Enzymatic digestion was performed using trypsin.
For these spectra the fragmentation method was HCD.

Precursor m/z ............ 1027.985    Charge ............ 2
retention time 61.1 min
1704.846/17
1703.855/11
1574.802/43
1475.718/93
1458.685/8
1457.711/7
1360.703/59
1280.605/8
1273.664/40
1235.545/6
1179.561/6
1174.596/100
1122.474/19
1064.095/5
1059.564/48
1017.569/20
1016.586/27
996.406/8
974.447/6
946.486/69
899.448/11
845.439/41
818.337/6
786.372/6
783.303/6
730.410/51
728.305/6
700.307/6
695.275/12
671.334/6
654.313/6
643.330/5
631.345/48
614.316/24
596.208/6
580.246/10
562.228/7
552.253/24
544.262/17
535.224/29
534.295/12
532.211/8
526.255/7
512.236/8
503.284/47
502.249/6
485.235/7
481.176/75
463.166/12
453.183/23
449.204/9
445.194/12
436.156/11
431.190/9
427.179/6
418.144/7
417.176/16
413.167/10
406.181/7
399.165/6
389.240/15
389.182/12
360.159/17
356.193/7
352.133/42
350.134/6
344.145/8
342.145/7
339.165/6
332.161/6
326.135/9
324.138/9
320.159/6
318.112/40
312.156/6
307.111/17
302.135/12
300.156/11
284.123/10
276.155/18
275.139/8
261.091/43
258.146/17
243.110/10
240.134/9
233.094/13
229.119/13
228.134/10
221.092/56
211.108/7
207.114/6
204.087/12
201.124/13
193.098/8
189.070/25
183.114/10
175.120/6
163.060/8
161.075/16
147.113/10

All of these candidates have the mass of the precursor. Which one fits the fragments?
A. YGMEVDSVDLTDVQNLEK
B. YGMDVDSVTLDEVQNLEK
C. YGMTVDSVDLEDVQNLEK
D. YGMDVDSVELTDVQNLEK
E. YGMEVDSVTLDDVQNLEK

Option: A; peptide: YGMEVDSVDLTDVQNLEK. Matching the b and y ions to the spectrum gives 20 for A, 9 for B, 12 for C, 13 for D and 18 for E.

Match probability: 99%
Fragment matches:
* 147.113 = y1
* 276.155 = y2
* 389.240 = y3
* 503.284 = y4
* 631.345 = y5
* 730.410 = y6
* 845.439 = y7
* 946.486 = y8
* 1059.564 = y9
* 1174.596 = y10
* 1273.664 = y11
* 1360.703 = y12
* 1475.718 = y13
* 1574.802 = y14
* 221.092 = b2
* 352.133 = b3
* 481.176 = b4
* 580.246 = b5
* 695.275 = b6
* 996.406 = b9
* 258.146 = y2-H2O
* 614.316 = y5-NH3
* 1457.711 = y13-H2O
* 1458.685 = y13-NH3
* 463.166 = b4-H2O
* 562.228 = b5-H2O
* 193.098 = a2
* 324.138 = a3
* 453.183 = a4
* 552.253 = a5
* 161.075 = internal GM-CO
* 189.070 = internal GM
* 201.124 = internal EV-CO
* 211.108 = internal EV-H2O
* 228.134 = internal VQ
* 229.119 = internal EV
* 233.094 = internal ME-CO
* 243.110 = internal QN
* 261.091 = internal ME
* 284.123 = internal VDS-H2O
* 302.135 = internal VDS
* 318.112 = internal GME
* 326.135 = internal EVD-H2O
* 344.145 = internal EVD
* 356.193 = internal QNL
* 360.159 = internal MEV
* 445.194 = internal DLTD
* 485.235 = internal QNLE